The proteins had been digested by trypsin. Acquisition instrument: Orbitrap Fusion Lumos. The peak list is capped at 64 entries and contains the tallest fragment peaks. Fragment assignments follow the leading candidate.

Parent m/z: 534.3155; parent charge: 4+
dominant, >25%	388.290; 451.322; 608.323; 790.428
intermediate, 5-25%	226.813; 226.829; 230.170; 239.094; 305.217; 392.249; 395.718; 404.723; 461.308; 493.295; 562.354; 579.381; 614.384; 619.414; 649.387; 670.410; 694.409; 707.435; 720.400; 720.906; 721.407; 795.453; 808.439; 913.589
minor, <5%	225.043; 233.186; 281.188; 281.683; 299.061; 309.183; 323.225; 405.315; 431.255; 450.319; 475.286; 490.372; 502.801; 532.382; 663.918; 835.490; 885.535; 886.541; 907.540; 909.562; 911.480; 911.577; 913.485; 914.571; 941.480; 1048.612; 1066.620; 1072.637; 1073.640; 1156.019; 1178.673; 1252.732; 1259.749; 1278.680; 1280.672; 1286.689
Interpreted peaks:
451.322 → y1
579.381 → y2
694.409 → y3
795.453 → y4
614.384 → y5^2
663.918 → y6^2
707.435 → y7^2
392.249 → b1
493.295 → b2
608.323 → b3
721.407 → b4
808.439 → b5
670.410 → b7^2
562.354 → y2-17
281.683 → y2-17^2
475.286 → b2-18
790.428 → b5-18
532.382 → internal-VK[TMTpro]
619.414 → internal-SVK[TMTpro]
649.387 → internal-K[TMTpro]TD
305.217 → intact tag
Best match: [TMTpro]-STDISVK[TMTpro]TDQK[TMTpro] - fairly confident, 90%
Modified residues: a TMTpro tag on the N-terminus, a TMTpro tag on K7 and a TMTpro tag on K11
Molecular formula: C74[13C]21H163N17[15N]6O30
Theoretical neutral mass: 2133.2463 Da
Matched intensity: 66%
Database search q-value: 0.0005